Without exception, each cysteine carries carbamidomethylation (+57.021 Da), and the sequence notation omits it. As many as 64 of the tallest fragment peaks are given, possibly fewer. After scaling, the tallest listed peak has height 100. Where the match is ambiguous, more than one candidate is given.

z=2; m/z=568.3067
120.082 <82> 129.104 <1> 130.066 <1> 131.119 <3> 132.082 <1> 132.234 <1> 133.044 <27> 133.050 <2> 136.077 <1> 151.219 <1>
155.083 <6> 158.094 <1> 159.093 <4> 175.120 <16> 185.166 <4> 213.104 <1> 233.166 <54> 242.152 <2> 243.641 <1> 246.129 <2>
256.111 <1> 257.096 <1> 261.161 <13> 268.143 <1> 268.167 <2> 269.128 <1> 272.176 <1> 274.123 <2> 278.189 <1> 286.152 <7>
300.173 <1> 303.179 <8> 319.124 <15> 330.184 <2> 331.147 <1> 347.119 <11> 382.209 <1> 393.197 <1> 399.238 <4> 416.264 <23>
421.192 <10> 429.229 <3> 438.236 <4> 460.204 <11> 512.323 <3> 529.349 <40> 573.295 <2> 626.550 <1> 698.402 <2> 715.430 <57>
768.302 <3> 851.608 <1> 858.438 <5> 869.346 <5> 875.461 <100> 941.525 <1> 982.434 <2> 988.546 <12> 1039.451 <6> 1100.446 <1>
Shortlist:
- FLCWLLQR, very high
Theoretical neutral mass: 1134.6008 Da
Precursor error: -1.7 ppm
Bonds covered: 7 of 7
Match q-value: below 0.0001
Protein match: Asparagine--tRNA ligase, cytoplasmic (LOC113503013, A0A7E5WIQ6)
Location: 529-536
Organism: Trichoplusia ni
Order not fixed by the main ion series: none
Marked peaks: 120.082 = imm F; 133.044 = imm C(cam); 158.094 = y1-NH3; 159.093 = imm W; 175.120 = y1; 233.166 = a2; 242.152 = int. LQ; 246.129 = int. LC-CO; 261.161 = b2; 272.176 = int. WL-CO; 274.123 = int. LC; 286.152 = y2-NH3; 300.173 = int. WL; 303.179 = y2; 319.124 = int. CW-CO; 347.119 = int. CW; 393.197 = a3; 399.238 = y3-NH3; 416.264 = y3; 421.192 = b3; 438.236 = y6++; 460.204 = int. LCW; 512.323 = y4-NH3; 529.349 = y4; 698.402 = y5-NH3; 715.430 = y5; 858.438 = y6-NH3; 875.461 = y6; 988.546 = y7

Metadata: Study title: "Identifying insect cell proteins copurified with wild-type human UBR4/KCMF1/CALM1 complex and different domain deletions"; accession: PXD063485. The biological source of the sample is Trichoplusia ni. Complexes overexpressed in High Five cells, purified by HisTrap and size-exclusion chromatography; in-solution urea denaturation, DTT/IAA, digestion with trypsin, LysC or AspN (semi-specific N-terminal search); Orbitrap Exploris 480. Sample details: strain: High Five cells; material: purified recombinant human UBR4/KCMF1/CALM1 complex with copurified insect proteins; extract: HisTrap affinity and size-exclusion purification. Protease for the digest: trypsin. The fragmentation method was HCD, and the measurements were made on Orbitrap Exploris 480.